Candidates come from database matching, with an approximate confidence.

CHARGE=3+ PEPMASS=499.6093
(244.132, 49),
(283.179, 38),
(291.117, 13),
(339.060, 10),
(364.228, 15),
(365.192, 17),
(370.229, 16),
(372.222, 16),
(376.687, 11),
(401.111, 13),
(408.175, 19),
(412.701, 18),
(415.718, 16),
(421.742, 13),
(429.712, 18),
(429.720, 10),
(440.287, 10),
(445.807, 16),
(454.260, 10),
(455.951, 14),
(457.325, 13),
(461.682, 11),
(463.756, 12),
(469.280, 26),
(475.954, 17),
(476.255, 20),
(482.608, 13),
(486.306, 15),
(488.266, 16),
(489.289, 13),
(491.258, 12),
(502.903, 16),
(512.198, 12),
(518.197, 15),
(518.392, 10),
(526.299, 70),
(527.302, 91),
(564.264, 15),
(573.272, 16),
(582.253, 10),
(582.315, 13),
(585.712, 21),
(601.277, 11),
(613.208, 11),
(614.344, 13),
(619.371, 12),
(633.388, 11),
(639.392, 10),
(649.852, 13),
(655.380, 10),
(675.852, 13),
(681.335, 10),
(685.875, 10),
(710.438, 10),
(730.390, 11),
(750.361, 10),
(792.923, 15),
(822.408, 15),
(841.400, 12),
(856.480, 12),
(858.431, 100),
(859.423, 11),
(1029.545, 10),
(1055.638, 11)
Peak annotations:
y2 244.132
y3 372.222
y4 469.280
y5 526.299
y6 639.392
b5 614.344
b6^2+ 365.192
b7 858.431
b7^2+ 429.712
y12-18^2+ 675.852
b7-17 841.400
internal GPK 283.179
Putative IDs:
- KKEVEDELGPKPQ - fairly high
Modified residues: none; Calculated mass: 1495.7882 Da; Explained intensity: 34%; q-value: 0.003; Protein: Lon protease homolog, mitochondrial (Lonp1, Q8CGK3); Protein positions: 232-244; Species: Mus musculus; Neutral mass: 1495.806 Da; Order not shown by the fragments: K1-E5, P12-Q13

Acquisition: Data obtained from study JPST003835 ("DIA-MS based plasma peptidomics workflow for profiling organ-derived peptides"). The sample derives from Mus musculus. Experimental condition: material: liver; extract: endogenous peptide extract. These peptides were analyzed without prior protease digestion. Mass spectrometer used: timsTOF HT.